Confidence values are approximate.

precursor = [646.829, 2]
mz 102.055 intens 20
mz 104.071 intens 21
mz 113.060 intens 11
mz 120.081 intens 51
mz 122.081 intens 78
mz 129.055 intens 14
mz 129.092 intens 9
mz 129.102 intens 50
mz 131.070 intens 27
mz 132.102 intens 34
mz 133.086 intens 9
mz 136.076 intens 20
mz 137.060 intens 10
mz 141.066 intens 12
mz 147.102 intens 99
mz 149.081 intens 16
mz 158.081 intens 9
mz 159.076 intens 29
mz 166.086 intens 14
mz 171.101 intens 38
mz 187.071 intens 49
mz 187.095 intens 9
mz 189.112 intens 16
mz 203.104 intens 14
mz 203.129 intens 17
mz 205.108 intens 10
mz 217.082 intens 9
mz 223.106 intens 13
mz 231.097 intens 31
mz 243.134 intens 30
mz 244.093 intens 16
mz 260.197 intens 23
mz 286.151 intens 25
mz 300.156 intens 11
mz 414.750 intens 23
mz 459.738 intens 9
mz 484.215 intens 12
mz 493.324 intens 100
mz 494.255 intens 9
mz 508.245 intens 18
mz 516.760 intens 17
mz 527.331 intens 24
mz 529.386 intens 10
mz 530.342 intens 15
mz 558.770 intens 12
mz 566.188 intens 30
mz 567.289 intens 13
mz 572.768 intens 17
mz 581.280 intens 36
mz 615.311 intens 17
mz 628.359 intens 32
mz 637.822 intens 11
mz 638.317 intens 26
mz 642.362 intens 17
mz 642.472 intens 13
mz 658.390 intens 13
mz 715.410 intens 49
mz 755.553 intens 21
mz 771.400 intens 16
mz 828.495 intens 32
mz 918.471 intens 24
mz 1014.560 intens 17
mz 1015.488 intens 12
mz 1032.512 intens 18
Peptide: REKLDEFNEL
Confidence in the match: 0.99
Modifications: none
Elemental formula: C56H89N15O20
Monoisotopic mass: 1291.6408 Da
Intensity explained: 27%
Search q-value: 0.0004
From protein: Pericentrin (PCNT, O95613)
Residues: 1537-1546
Measured neutral mass: 1291.643 Da
Order not fixed by the main ion series: R1-E2, K3-L4
Annotation:
132.10,y1
286.15,b2
527.33,b4
642.36,b5
771.40,b6
918.47,b7
459.74,b7++
1032.51,b8
516.76,b8++
581.28,b9++
243.13,y2-H2O
1015.49,b8-NH3
508.25,b8-NH3++
572.77,b9-NH3++
637.82,precursor-H2O++
638.32,precursor-NH3++
102.06,immonium E
120.08,immonium F

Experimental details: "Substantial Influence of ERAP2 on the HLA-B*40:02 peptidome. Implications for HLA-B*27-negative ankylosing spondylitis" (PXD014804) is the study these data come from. The sample derives from Homo sapiens. The workflow contained no protease digestion step. Acquisition: HCD on Q Exactive.